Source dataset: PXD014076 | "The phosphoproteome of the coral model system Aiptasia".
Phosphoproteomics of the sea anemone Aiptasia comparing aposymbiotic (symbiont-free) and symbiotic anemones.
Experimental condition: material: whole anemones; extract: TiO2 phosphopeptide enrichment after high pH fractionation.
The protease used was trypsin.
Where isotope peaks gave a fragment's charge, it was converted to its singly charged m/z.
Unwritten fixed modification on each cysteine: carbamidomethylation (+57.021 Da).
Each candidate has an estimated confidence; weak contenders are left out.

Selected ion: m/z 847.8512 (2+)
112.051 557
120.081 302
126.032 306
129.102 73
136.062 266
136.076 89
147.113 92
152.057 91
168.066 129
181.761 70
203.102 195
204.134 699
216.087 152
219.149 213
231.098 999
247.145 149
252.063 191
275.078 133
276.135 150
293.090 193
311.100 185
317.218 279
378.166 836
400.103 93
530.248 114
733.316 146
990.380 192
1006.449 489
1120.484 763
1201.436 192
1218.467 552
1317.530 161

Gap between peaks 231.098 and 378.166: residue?
The observed gap, 147.068, agrees with the residue mass of phenylalanine (F), 147.068.

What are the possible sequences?
TEFVNNS[Phospho]DDEFLGK
P(correct): 99%

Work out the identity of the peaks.
120.081 -> imm. F | 129.102 -> y1-H2O+ | 147.113 -> y1+ | 203.102 -> a2+ | 204.134 -> y2+ | 219.149 -> internal-FV-CO | 231.098 -> b2+ | 247.145 -> internal-FV | 317.218 -> y3+ | 378.166 -> b3+ | 990.380 -> y8+ | 1006.449 -> y9-H3PO4+ | 1120.484 -> y10-H3PO4+ | 1201.436 -> y10-NH3+ | 1218.467 -> y10+ | 1317.530 -> y11+

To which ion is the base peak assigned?
m/z 231.098 corresponds to b2+, i.e. the first 2 residues (TE), charge 1+.

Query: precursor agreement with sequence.
+0.3 ppm, based on a calculated m/z of 847.8509.

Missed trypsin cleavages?
Zero.